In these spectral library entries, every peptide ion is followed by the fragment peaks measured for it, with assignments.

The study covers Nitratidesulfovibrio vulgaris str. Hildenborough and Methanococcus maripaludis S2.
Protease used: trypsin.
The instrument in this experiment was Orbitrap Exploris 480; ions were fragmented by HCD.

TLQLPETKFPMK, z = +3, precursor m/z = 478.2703
187.14,100% "a2";
977.52,53% "y8";
489.26,53% "y8^2";
214.16,31% "int(LQ-28)";
603.32,27% "int(PETKF)";
421.23,26%;
744.39,23%;
601.32,17% "y10-17^2";
242.15,17% "int(LQ)";
101.07,16% "immonium Q";
197.13,14% "b2-18";
375.21,14% "y3";
751.42,14% "y6";
545.81,14% "y9^2";
215.14,12% "b2";
129.10,12% "y1-18";
522.28,10% "y4";
147.11,10% "y1";
600.83,9% "y10-18^2";
196.15,9%;
880.46,9% "y7";
224.14,8%;
183.15,7% "int(LP-28)";
456.24,6% "int(PETK)";
659.87,6%;
480.26,6% "y8-18^2";
120.08,6% "immonium F";
227.10,6% "int(PE)";
218.15,6%;
585.31,6%;
831.42,5%;
143.12,5%;
343.20,5% "b3";
130.09,4% "y1-17";
211.14,4% "int(LP)";
169.13,4%;
199.11,4% "int(PE-28)";
136.08,4%;
372.70,3%;
650.37,3% "y5"
Match confidence: 99%

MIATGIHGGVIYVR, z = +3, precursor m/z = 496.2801
217.14,100% "a2";
621.85,76% "y12^2";
763.45,71% "y7";
450.76,71% "y8^2";
900.51,52% "y8";
104.05,32% "immonium M";
172.12,30%;
586.33,27% "y11^2";
110.07,20% "immonium H";
678.39,20% "y13^2";
612.85,19% "y12-18^2";
535.81,15% "y10^2";
706.43,14% "y6";
245.13,12% "b2";
212.10,10% "int(ATG-18)";
480.26,10%;
175.12,8% "y1";
315.20,8%;
550.34,7% "y4";
143.12,6%;
437.25,6% "y3";
343.20,5% "int(IATG)";
1070.62,5% "y10";
507.30,4% "y9^2";
669.39,4% "y13-18^2";
445.22,4%;
230.11,4% "int(ATG)";
806.46,4%;
693.37,3%;
577.33,3% "y11-18^2";
649.41,3%;
1013.60,3% "y9";
185.13,3% "int(IA)";
441.75,3%;
120.08,3%;
537.28,3%;
129.10,3%;
195.09,3% "int(HG)";
792.39,2%;
173.09,2% "int(AT)"
Match confidence: 99%

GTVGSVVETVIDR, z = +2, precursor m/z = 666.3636
831.46,100% "y7";
1074.58,86% "y10";
732.39,55% "y6";
930.53,37% "y8";
1017.56,32% "y9";
603.35,24% "y5";
240.14,20% "b3-18";
175.12,13% "y1";
483.26,12% "b6-18";
384.19,11% "b5-18";
465.25,10%;
403.23,9% "y3";
1056.57,9% "y10-18";
1173.66,9% "y11";
502.30,8% "y4";
159.08,7% "b2";
226.12,7% "int(VGS-18)";
244.13,6% "int(VGS)";
903.54,6%;
315.17,6% "b4";
366.18,5%;
325.19,5%;
290.15,5% "y2";
329.15,5%;
582.32,4% "b7-18";
455.26,4%;
902.54,4%;
212.14,4%;
131.08,4% "a2";
402.20,4% "b5";
657.35,4% "precursor-18^2";
141.07,4% "b2-18";
297.19,3%;
343.20,3% "int(VGSV)";
258.15,3% "b3";
297.15,3% "b4-18";
714.38,3% "y6-18";
408.22,3%;
173.13,3% "int(TV-28)";
201.12,3% "int(TV)"
Match confidence: 99%

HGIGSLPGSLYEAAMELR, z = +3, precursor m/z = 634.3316
690.36,100% "y6";
819.41,88% "y7";
136.08,87% "immonium Y";
982.47,83% "y8";
565.31,77% "b6";
619.33,61% "y5";
919.51,58% "b10";
788.41,46% "b9-18";
806.42,44% "b9";
548.29,40% "y4";
547.30,35% "b6-18";
614.83,32%;
129.10,29%;
486.28,25%;
288.20,24% "y2";
678.86,22%;
901.50,22% "b10-18";
175.12,21% "y1";
224.10,20% "int(PGS-18)";
120.08,18%;
579.31,18%;
110.07,17% "immonium H";
293.11,17% "int(YE)";
670.34,17%;
417.25,17% "y3";
719.39,16% "b8";
394.71,15% "b9-18^2";
805.46,13%;
102.06,12% "immonium E";
537.32,12% "a6";
711.37,12%;
403.72,12% "b9^2";
242.11,12% "int(PGS)";
726.86,11%;
451.25,11% "b10-18^2";
265.12,11% "int(YE-28)";
1082.58,11% "b11";
543.79,10%;
155.08,10% "int(PG)";
1095.55,10%
Match confidence: 99%